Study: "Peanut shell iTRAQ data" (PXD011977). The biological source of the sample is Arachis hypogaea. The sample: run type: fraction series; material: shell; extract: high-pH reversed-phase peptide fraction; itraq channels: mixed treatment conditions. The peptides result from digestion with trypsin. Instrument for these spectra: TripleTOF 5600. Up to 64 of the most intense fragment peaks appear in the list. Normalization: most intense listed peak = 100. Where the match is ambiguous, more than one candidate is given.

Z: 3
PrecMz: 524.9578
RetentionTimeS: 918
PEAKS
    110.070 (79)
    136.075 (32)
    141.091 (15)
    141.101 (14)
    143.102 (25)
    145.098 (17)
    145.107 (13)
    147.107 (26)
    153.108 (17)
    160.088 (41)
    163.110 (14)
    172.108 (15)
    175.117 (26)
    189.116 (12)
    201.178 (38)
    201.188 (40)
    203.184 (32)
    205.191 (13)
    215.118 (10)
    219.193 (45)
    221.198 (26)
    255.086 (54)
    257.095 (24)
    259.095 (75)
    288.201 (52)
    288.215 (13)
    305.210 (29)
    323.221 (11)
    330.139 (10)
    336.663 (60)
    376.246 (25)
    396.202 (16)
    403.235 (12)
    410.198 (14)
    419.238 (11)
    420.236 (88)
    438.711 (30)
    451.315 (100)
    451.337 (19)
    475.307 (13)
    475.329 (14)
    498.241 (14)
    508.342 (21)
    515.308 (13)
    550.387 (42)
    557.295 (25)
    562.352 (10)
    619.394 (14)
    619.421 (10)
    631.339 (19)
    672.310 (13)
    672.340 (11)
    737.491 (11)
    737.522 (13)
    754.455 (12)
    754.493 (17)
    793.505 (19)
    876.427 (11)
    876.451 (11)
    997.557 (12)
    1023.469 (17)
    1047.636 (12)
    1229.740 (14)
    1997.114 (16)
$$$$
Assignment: (itraq8)-DHDFGFVK(itraq8) (prob. 99%)
Modifications: an iTRAQ 8-plex tag on the N-terminus and an iTRAQ 8-plex tag on K8
Molecular formula: C59[13C]14H109N17[15N]2O19
Monoisotopic mass: 1571.8558 Da
Mass error: -2.7 ppm
Explained intensity: 32%
Bonds covered: 7 of 7
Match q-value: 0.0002
Fragment matches: {"110.070": "H immonium", "305.210": "tag ion", "336.663": "b3 2+", "410.198": "b4 2+", "420.236": "b1", "438.711": "b5 2+", "451.315": "y1", "550.387": "y2", "557.295": "b2", "672.310": "b3", "876.427": "b5", "1023.469": "b6"}